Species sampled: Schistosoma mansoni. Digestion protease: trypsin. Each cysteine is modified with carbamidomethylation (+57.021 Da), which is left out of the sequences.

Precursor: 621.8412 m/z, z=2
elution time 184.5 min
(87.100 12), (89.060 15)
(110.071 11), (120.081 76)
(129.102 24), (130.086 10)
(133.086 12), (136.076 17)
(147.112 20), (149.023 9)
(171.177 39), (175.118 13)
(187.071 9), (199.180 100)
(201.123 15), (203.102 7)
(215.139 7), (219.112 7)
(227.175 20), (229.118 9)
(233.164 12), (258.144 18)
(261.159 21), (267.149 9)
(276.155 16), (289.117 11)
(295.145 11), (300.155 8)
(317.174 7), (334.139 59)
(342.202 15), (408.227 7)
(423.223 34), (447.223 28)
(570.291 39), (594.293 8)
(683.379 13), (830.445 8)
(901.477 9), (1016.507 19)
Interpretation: LLDAFIFFEK (prob. 99%)
Calculated monoisotopic mass: 1241.6696 Da
Mass error: -1.4 ppm
Bond coverage: 8 of 9
Source protein: Thioredoxin peroxidase (TPx-2, Q9Y0D3)
Residues: 154-163
Taxon: Schistosoma mansoni
Observed mass: 1241.668 Da
Residues whose order the peaks leave open: none
Ion assignments:
y1: 147.112
y2: 276.155
y3: 423.223
y4: 570.291
y5: 683.379
y6: 830.445
y7: 901.477
y8: 1016.507
b2: 227.175
b3: 342.202
y1-H2O: 129.102
y1-NH3: 130.086
y2-H2O: 258.144
a2: 199.180
int(DA): 187.071
int(LD-CO): 201.123
int(AF): 219.112
int(LD): 229.118
int(FI-CO): 233.164
int(FI): 261.159
int(FF-CO): 267.149
int(FF): 295.145
int(LDA): 300.155
int(DAF): 334.139
int(FIF): 408.227
int(LDAF): 447.223
Imm-F: 120.081